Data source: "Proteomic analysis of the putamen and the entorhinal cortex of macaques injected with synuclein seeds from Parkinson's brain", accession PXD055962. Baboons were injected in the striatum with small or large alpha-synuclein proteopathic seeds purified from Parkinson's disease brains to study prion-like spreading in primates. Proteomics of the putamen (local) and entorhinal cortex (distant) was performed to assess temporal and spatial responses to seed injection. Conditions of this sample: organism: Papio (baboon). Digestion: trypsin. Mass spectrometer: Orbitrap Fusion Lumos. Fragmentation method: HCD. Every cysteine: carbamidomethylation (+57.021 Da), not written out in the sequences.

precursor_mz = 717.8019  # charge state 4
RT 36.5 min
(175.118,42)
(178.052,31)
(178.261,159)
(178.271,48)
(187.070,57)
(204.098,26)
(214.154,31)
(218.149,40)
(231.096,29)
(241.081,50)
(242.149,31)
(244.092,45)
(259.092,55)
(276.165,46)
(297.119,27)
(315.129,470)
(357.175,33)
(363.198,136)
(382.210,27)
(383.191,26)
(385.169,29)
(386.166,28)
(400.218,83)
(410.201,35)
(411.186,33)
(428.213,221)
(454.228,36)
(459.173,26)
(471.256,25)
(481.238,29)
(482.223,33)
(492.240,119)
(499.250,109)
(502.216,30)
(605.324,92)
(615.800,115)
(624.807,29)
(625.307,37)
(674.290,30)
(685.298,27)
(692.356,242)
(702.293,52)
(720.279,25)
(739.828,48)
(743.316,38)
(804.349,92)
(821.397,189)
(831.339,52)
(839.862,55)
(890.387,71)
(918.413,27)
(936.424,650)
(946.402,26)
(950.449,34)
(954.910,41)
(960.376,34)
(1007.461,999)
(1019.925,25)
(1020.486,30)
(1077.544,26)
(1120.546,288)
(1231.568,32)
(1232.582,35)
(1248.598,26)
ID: DKEEAEEEETAEEEEAAKEESEEAK [90%]
Mods: none | Chemical formula: C114H178N28O58 | Monoisotopic mass: 2867.1840 Da | Error: -1.9 ppm | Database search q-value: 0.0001 | Protein match: Neurofilament light polypeptide (NEFL, A0A096NG79) | Residues: 482-506
Fragment ions:
218.149 y_2
411.186 y_7 2+
1020.486 y_9
739.828 y_13 2+
804.349 y_14 2+
839.862 y_15 2+
890.387 y_16 2+
954.910 y_17 2+
502.216 b_4
702.293 b_6
831.339 b_7
960.376 b_8
674.290 y_6-H2O
946.402 y_17-NH3 2+
Apparently also in the isolation window: ADQLADESLESTR (2+, m/z 717.84): y_1 175.118, b_2 187.070, y_2 276.165, b_3 315.129, y_3 363.198, b_4 428.213, y_4 492.240, b_5 499.250, y_5 605.324, y_6 692.356, b_7 743.316, y_7 821.397, y_8 936.424, y_9 1007.461, y_10 1120.546, y_11 1248.598